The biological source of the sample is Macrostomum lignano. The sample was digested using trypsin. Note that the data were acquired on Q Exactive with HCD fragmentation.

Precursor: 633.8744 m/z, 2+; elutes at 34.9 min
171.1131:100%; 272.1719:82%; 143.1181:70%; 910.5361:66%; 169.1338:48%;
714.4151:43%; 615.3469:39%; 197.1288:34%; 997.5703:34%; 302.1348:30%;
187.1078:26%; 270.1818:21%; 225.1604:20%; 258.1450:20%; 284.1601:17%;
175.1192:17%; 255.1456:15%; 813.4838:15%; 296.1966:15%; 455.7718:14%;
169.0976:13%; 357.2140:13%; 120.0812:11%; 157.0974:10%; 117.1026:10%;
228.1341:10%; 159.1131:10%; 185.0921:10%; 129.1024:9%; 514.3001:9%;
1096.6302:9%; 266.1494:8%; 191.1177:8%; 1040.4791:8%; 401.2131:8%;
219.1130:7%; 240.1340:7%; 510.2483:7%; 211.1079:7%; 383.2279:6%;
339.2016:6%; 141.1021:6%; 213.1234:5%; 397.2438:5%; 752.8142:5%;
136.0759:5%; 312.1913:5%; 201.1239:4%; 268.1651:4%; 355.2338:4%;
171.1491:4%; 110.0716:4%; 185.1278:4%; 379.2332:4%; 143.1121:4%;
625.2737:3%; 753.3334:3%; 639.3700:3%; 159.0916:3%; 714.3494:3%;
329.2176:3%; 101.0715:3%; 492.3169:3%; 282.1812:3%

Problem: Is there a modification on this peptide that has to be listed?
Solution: No modifications to list.

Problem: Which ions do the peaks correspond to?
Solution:
| m/z | ion |
|---|---|
| 171.1131 | b2 |
| 272.1719 | y2 |
| 143.1181 | a2 |
| 910.5361 | y8 |
| 169.1338 | int(PV-CO) |
| 714.4151 | y6 |
| 615.3469 | y5 |
| 197.1288 | int(PV) |
| 997.5703 | y9 |
| 187.1078 | int(VS) |
| 270.1818 | b3 |
| 258.1450 | int(AVS) |
| 284.1601 | int(VSP) |
| 175.1192 | y1 |
| 255.1456 | y2-NH3 |
| 813.4838 | y7 |
| 296.1966 | int(PVV) |
| 455.7718 | y8^2+ |
| 169.0976 | int(VS-H2O) |
| 357.2140 | b4 |
| 157.0974 | int(SP-CO) |
| 159.1131 | int(VS-CO) |
| 185.0921 | int(SP) |
| 514.3001 | y4 |
| 1096.6302 | y10 |
| 266.1494 | int(VSP-H2O) |
| 401.2131 | y3 |
| 240.1340 | int(AVS-H2O) |
| 383.2279 | int(VSPV) |
| 339.2016 | b4-H2O |
| 397.2438 | int(PVVT) |
| 201.1239 | int(VT) |
| 639.3700 | int(PVVTIE) |
| 329.2176 | a4 |

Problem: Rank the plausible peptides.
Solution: VAVSPVVTIEPR (99%)

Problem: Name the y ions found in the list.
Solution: y1, y2, y3, y4, y5, y6, y7, y8, y9 and y10.

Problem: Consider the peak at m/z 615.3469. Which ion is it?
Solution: That peak, m/z 615.3469, is y5: the last 5 residues (TIEPR), charge 1+.

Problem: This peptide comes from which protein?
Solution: ANK_REP_REGION domain-containing protein (BOX15_Mlig001678g5, A0A267H5D2), residues 1303 to 1314; it is shared, with other genes numbering 3.